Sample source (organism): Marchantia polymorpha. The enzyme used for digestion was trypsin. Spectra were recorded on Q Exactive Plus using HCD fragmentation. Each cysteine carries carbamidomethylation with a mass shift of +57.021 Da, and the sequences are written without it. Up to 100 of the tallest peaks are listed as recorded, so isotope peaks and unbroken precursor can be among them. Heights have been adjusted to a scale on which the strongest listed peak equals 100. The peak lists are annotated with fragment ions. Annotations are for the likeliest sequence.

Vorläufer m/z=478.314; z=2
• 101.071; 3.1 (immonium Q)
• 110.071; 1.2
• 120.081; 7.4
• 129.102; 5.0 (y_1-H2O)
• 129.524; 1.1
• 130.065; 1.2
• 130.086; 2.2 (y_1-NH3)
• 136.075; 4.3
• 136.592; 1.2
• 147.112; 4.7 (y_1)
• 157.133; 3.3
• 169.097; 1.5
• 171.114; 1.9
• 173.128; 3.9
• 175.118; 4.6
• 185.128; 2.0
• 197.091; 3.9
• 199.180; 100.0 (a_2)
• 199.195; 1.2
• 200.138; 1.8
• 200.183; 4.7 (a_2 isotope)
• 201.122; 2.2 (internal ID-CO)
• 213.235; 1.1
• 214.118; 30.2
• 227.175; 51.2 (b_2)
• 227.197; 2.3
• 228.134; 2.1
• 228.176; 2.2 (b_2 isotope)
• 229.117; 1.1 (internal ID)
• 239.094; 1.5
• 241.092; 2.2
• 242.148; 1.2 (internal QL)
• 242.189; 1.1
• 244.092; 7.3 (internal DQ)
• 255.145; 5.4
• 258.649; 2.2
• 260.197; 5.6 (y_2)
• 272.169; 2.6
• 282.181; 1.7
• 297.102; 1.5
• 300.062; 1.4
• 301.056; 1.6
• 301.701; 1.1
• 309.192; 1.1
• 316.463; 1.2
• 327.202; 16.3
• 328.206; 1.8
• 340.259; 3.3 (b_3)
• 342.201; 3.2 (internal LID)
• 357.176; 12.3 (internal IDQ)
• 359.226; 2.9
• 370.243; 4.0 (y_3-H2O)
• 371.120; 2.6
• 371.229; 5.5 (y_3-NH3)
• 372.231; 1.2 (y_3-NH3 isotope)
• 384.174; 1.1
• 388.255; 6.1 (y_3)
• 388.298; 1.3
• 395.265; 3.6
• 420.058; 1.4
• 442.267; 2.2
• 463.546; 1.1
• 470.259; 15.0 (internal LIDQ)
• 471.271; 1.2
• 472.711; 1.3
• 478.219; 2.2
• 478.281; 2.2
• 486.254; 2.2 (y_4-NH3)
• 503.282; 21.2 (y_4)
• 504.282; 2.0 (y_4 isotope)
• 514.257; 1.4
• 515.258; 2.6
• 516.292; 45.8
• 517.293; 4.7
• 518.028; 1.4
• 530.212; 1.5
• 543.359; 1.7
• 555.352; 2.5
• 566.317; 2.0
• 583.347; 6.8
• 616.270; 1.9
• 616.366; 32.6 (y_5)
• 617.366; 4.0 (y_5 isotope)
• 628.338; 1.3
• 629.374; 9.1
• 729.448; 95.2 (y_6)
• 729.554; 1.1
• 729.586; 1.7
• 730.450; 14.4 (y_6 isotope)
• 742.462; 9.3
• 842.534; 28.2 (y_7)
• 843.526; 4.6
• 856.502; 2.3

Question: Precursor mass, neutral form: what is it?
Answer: The neutral mass is 954.613 Da, from (m/z − 1.00728) × 2.

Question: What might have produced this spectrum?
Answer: ILLIDQLK, secure

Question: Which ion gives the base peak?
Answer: Identity of m/z 199.180: a_2 - the first 2 residues (IL), charge 1+, minus CO.

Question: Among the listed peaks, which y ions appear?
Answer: y1, y2, y3, y4, y5, y6 and y7.

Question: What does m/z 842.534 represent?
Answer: m/z 842.534 is assigned as y_7, that is, the last 7 residues (LLIDQLK), charge 1+.